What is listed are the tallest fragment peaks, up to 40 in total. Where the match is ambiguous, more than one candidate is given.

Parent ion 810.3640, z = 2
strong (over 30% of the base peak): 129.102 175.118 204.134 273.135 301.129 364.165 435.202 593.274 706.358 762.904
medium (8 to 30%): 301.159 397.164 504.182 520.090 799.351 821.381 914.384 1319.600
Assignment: HYNGNNVDLGTAC(+57.02)GK
ID confidence: 99%
Mods: carbamidomethylation on C13 | Calculated monoisotopic mass: 1618.7158 Da | Share of listed intensity explained: 77% | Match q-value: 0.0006 | Termini: one end was not made by the enzyme | Residues the ladder does not order: H1-Y2, N3-V7, G10-T11, G14-K15
Annotation: y_1-18 (129.102); y_2 (204.134); a_2 (273.135); b_2 (301.129); y_3 (364.165); b_3-18 (397.164); y_4 (435.202); y_6 (593.274); y_7 (706.358); b_7 (799.351); y_8 (821.381); y_13 (1319.600)

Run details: The biological source of the sample is Arabidopsis thaliana. The sample: material: seedlings; genotype: expressing LTi6b-GFP; treatment: control bait LTi6b-GFP; time: 10 days old; extract: GFP-Trap immunoprecipitation, on-bead trypsin digest. For digestion, trypsin was used. The spectra come from Q Exactive, and fragmentation was by HCD.